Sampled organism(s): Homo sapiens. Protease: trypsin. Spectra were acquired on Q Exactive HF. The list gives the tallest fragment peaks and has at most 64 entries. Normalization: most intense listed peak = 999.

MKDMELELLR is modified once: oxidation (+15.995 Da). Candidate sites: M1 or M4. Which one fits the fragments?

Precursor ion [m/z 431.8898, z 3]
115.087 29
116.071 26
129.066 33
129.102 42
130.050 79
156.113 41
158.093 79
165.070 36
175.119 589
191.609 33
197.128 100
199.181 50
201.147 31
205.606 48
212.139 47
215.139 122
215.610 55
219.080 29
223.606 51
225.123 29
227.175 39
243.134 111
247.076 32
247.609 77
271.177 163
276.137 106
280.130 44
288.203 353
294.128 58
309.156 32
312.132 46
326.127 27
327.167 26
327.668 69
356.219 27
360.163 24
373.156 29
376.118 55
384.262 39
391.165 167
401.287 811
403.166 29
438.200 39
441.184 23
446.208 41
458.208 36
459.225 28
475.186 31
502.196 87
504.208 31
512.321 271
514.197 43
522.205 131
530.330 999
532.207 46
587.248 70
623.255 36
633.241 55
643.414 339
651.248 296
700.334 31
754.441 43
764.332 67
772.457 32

Putting the modification on M1 matches b2 at 276.137 and b3 at 391.165; putting it on M4 does not. Position of the modification: M1. Written out: M[+15.9949]KDMELELLR.

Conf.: confident, 99%
Identified fragments: y1-NH3 at 158.093, y1 at 175.119, internal-LL-CO at 199.181, y3 2+ at 201.147, b2-CH4SO at 212.139, internal-EL-CO at 215.139, internal-DM-CO at 219.080, internal-EL-H2O at 225.123, internal-LL at 227.175, internal-EL at 243.134, internal-DM at 247.076, y2-NH3 at 271.177, b2 at 276.137, y2 at 288.203, b5 2+ at 326.127, b3-CH4SO at 327.167, internal-LEL at 356.219, b3-H2O at 373.156, internal-DME at 376.118, y3-NH3 at 384.262, b3 at 391.165, y3 at 401.287, b4-CH4SO at 458.208, y4-H2O at 512.321, b4 at 522.205, y4 at 530.330, b5-CH4SO at 587.248, a5 at 623.255, b5-H2O at 633.241, y5 at 643.414, b5 at 651.248, b6-CH4SO at 700.334, y6-H2O at 754.441, b6 at 764.332, y6 at 772.457